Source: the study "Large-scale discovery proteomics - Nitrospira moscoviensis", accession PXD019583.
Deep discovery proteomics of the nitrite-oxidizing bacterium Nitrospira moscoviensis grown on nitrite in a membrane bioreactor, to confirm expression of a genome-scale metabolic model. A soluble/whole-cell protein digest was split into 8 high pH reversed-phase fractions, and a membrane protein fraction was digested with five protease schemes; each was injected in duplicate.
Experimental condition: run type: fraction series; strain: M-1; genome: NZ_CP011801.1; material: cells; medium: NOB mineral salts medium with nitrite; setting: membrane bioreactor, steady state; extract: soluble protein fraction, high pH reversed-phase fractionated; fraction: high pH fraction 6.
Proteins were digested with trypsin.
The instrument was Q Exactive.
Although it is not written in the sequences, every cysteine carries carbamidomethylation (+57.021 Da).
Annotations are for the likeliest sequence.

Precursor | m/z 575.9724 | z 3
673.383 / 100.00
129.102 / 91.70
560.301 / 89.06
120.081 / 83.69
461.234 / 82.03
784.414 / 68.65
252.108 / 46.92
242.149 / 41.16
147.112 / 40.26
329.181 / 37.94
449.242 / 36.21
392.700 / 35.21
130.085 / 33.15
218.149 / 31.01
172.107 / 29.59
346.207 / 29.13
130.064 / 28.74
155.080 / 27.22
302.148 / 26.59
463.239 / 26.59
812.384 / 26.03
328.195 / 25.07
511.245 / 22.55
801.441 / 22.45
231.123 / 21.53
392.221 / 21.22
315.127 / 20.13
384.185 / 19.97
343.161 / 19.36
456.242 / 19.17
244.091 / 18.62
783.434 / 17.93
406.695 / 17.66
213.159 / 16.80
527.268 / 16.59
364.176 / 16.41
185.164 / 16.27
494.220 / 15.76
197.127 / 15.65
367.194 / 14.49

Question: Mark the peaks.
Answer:
147.112,y1 +K
218.149,y2 +A
346.207,y3 +Q
461.234,y4 +D
231.123,y4^2
560.301,y5 +V
673.383,y6 +L
801.441,y7 +Q
511.245,b4
812.384,b7 +PGF
406.695,b7^2
463.239,b8^2 +L
527.268,b9^2 +Q
129.102,y1-18
130.085,y1-17
329.181,y3-17
328.195,y6-18^2
783.434,y7-18
784.414,y7-17
392.221,y7-18^2
494.220,b4-17
155.080,internal-PG
185.164,internal-LV-28
213.159,internal-LV
242.149,internal-LQ
244.091,internal-DQ
252.108,internal-HN
302.148,internal-PGF
315.127,internal-DQA
343.161,internal-VDQ
456.242,internal-QLVD
120.081,immonium F

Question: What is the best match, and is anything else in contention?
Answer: {"MKHNPGFLQLVDQAK": 0.99}

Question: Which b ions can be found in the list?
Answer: b4, b7, b8 and b9.

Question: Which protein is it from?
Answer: Rhodanese-like protein (NITMOv2_1688, A0A0K2GAY3), residues 1 to 15.

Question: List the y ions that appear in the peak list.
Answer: y1, y2, y3, y4, y5, y6 and y7.

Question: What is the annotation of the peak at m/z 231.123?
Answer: The signal at m/z 231.123 corresponds to y4^2, namely the last 4 residues (DQAK), charge 2+.